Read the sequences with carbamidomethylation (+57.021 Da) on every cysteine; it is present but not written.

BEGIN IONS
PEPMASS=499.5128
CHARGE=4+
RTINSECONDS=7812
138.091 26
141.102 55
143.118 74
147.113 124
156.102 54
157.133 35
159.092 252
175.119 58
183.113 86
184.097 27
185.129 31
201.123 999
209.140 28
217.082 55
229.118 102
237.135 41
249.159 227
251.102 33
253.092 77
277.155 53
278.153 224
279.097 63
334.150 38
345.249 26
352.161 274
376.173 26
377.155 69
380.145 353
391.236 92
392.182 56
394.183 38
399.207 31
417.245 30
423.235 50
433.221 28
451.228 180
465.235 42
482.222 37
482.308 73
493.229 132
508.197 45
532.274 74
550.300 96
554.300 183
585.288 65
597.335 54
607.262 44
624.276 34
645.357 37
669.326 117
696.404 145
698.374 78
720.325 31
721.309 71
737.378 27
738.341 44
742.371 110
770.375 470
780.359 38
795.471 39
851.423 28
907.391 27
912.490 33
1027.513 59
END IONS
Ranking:
- YIQQHMVNWVVDHVVK, 90%
Mods: none
Calculated monoisotopic mass: 1994.0196 Da
Precursor mass error: +1.2 ppm
Explained intensity: 17%
Bonds covered: 7 of 15
Protein match: ATP synthase subunit b (G4VJX8)
Observed mass: 1994.022 Da
Interpreted peaks:
m/z 159.092: imm(W)
m/z 249.159: a2+
m/z 696.404: y6+
m/z 147.113: y1+
m/z 482.308: y4+
m/z 392.182: b6-H2O++
m/z 597.335: y5+
m/z 277.155: b2+
m/z 795.471: y7+
m/z 851.423: y14-NH3++
m/z 345.249: y3+

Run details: In terms of species, the sample is from Schistosoma mansoni. Sample details: material: male head; time: adult, 45 days after mouse infection; sex: male. The proteins had been digested by trypsin.